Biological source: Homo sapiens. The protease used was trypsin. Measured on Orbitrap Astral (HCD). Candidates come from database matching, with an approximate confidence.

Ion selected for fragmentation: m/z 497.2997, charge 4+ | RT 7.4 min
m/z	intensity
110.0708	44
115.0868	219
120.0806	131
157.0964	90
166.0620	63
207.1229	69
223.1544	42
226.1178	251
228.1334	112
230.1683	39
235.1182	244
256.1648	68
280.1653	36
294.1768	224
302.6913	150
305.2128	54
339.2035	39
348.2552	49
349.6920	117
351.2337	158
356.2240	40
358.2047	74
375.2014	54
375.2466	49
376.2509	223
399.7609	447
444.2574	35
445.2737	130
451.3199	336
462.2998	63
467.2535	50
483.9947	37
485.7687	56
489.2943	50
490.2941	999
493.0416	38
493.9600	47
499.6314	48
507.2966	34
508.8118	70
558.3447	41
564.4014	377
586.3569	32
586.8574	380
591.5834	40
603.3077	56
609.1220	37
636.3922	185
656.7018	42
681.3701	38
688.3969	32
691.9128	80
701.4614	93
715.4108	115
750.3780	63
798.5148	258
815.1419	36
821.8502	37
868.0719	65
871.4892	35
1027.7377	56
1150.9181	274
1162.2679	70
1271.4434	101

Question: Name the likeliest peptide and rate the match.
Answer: [TMTpro]-ANPQVGVAFPHIK[TMTpro] (prob. 99%)

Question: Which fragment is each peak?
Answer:
imm(H): 110.07
imm(F): 120.08
int. VG: 157.10
int. PH-CO: 207.12
int. PQ: 226.12
int. QV: 228.13
int. PH: 235.12
int. VGV: 256.16
tag ion: 305.21
a1: 348.26
y3++: 351.23
int. GVAF: 375.20
b1: 376.25
y4++: 399.76
y1: 451.32
a2: 462.30
b2: 490.29
precursor-NH3++++: 493.04
y11+++: 499.63
y6++: 508.81
y7++: 558.34
y2: 564.40
y8++: 586.86
y9++: 636.39
y10-NH3++: 691.91
y3: 701.46
b4: 715.41
y4: 798.51
b6: 871.49

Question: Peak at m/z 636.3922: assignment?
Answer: m/z 636.3922 is y9++: the last 9 residues (VGVAFPHIK), charge 2+.